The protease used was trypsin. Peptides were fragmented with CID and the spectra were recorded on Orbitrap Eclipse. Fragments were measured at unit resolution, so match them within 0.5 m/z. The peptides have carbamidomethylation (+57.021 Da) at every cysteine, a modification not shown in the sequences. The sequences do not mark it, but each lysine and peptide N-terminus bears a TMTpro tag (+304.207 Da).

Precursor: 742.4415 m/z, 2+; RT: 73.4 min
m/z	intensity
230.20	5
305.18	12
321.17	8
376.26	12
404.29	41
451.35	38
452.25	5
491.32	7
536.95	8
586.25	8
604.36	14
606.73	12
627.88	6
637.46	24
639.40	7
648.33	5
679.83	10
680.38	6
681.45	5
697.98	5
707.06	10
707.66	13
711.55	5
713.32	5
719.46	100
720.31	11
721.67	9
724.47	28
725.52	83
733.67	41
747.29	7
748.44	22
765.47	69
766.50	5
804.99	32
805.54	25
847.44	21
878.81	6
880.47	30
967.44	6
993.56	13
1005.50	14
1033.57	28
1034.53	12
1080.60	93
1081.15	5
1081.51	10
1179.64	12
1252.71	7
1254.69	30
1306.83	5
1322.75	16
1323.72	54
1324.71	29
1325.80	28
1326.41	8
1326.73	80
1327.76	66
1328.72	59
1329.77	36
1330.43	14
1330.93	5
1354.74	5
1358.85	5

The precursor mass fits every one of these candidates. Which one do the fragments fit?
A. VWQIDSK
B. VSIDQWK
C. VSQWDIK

VSIDQWK, option B. Matched b and y ion counts: 5 for A, 12 for B and 8 for C.

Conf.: confident
Peaks accounted for: 719.46 [b4]; 1080.60 [y6]; 765.47 [y3]; 733.67 [parent-H2O(2+)]; 404.29 [b1]; 451.35 [y1]; 880.47 [y4]; 1033.57 [b6]; 637.46 [y2]; 748.44 [y3-NH3]; 847.44 [b5]; 604.36 [b3]; 993.56 [y5]; 376.26 [a1]; 1034.53 [b6 iso1]; 720.31 [b4 iso1]; 586.25 [b3-H2O]; 491.32 [b2]; 766.50 [y3 iso1]; 452.25 [y1 iso1]